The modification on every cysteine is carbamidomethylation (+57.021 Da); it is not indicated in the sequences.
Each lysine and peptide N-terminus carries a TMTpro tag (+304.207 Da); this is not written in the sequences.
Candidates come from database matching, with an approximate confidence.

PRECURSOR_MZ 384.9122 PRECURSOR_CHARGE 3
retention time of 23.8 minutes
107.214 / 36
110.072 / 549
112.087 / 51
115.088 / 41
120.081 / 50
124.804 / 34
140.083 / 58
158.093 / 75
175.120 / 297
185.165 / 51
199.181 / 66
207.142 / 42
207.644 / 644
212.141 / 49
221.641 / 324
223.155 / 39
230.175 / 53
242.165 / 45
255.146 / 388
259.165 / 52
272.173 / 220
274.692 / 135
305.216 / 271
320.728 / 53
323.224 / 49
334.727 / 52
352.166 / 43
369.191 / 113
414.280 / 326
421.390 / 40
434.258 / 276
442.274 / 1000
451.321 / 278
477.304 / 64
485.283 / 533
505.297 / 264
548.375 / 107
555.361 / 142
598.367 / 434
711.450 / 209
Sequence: HLLVNPR
Chance of being right: 0.98
Formula: C46[13C]7H90N14[15N]2O12
Error: +4.2 ppm
Explained intensity: 66%
Species: Mus musculus
Order not shown by the fragments: V4-N5
What each peak is:
107.214 / 36 [unassigned]
110.072 / 549 [H immonium]
112.087 / 51 [R-NH3 immonium]
115.088 / 41 [unassigned]
120.081 / 50 [unassigned]
124.804 / 34 [unassigned]
140.083 / 58 [unassigned]
158.093 / 75 [y1-NH3]
175.120 / 297 [y1]
185.165 / 51 [unassigned]
199.181 / 66 [unassigned]
207.142 / 42 [unassigned]
207.644 / 644 [unassigned]
212.141 / 49 [unassigned]
221.641 / 324 [b1^2+]
223.155 / 39 [unassigned]
230.175 / 53 [unassigned]
242.165 / 45 [unassigned]
255.146 / 388 [y2-NH3]
259.165 / 52 [unassigned]
272.173 / 220 [y2]
274.692 / 135 [unassigned]
305.216 / 271 [intact tag]
320.728 / 53 [unassigned]
323.224 / 49 [unassigned]
334.727 / 52 [b3^2+]
352.166 / 43 [unassigned]
369.191 / 113 [y3-NH3]
414.280 / 326 [a1]
421.390 / 40 [unassigned]
434.258 / 276 [unassigned]
442.274 / 1000 [b1]
451.321 / 278 [unassigned]
477.304 / 64 [unassigned]
485.283 / 533 [y4]
505.297 / 264 [unassigned]
548.375 / 107 [unassigned]
555.361 / 142 [b2]
598.367 / 434 [y5]
711.450 / 209 [y6]

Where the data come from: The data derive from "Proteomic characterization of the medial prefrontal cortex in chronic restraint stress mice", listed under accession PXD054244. The sample comes from Mus musculus. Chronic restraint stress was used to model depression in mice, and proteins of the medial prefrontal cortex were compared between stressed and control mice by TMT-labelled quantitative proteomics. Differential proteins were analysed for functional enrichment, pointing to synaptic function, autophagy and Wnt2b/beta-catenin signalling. The sample was digested using trypsin. Instrument | Orbitrap Fusion Lumos.